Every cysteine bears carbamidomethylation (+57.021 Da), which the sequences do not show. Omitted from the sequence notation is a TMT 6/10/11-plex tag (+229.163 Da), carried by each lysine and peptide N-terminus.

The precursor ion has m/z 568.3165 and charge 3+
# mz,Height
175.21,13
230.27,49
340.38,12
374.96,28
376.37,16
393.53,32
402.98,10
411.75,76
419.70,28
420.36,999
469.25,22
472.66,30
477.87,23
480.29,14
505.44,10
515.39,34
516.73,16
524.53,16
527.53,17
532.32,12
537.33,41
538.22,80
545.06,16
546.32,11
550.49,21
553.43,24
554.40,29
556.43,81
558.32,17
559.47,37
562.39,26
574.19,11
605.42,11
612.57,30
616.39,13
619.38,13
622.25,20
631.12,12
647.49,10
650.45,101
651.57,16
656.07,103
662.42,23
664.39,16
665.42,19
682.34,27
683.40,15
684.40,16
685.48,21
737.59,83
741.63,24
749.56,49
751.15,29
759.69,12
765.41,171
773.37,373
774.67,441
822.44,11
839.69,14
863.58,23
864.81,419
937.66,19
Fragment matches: {"420.36": "y4++", "477.87": "y5++ +D", "612.57": "y8++ +GIV", "656.07": "y9++ +S", "393.53": "b1 +Y", "537.33": "b3 +SG", "650.45": "b4 +I", "749.56": "b5 +V", "864.81": "b6 +D", "765.41": "b9++ +CFK", "515.39": "y2-NH3", "651.57": "b4 13C"}
Interpretation: YSGIVDCFKR, probability 0.99
Chemical formula: C71[13C]8H125N17[15N]2O20S
Precursor error: -0.1 ppm
Cleavages seen: 7 of 9
Source protein: ADP,ATP carrier protein 3 (AAC3, P18238)
Species: Saccharomyces cerevisiae

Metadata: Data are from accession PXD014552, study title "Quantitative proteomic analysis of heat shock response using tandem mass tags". The sample material stems from Saccharomyces cerevisiae. Yeast proteome changes during the heat shock response were quantified with TMT 2-plex labelling to assess the precision of peptide-level quantitation using multinotch MS3. Each labelled mix combines two conditions, was fractionated by basic-pH reversed-phase chromatography, and was analysed as a series of fractions; three such experiments were run. The sample: run type: fraction series; method: TMT 2-plex, multinotch SPS-MS3, Orbitrap Fusion; fraction: super-fraction 1. Fragment masses are of low resolution, good to about 0.5 m/z.